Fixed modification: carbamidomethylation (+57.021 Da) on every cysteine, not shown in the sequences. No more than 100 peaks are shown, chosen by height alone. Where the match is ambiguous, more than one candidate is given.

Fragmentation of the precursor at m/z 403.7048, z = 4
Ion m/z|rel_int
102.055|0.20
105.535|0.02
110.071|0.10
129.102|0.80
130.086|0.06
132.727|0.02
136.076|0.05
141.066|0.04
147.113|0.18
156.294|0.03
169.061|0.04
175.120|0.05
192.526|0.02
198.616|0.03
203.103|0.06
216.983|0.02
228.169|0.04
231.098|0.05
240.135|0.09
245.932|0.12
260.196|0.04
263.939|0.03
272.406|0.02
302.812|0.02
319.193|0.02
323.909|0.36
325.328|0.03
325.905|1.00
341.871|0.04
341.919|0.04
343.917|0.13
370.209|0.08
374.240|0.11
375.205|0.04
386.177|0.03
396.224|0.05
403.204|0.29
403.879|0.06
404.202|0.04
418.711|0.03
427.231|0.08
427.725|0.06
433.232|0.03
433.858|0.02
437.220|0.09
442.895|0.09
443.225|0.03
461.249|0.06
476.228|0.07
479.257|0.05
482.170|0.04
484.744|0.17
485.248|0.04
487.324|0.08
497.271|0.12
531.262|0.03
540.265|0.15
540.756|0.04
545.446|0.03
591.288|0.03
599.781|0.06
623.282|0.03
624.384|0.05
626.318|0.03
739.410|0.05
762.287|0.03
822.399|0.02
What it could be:
#1 EGVKTEN[Deamidated]NDHINLK | about even, 55%
#2 EGVKTENN[Deamidated]DHINLK | about even, 45%
Too few site-determining ions to place the modification firmly.
Taxon: Homo sapiens
Peak assignments, assuming the first: 147.113: y1; 260.196: y2; 374.240: y3; 487.324: y4; 624.384: y5; 739.410: y6; 370.209: y6^2; 427.231: y7^2; 484.744: y8^2; 442.895: y11^3; 129.102: y1-18; 130.086: y1-17; 476.228: y8-17^2; 540.265: y9-18^2; 540.756: y9-17^2; 169.061: b2-18; 396.224: b4-18; 198.616: b4-18^2; 497.271: b5-18; 626.318: b6-18; 102.055: a1; 110.071: imm. H; 443.225: y11^3 M+1; 485.248: y8^2 M+1

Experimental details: Taxon: Homo sapiens. The protease used was trypsin. MS/MS fragmentation: HCD.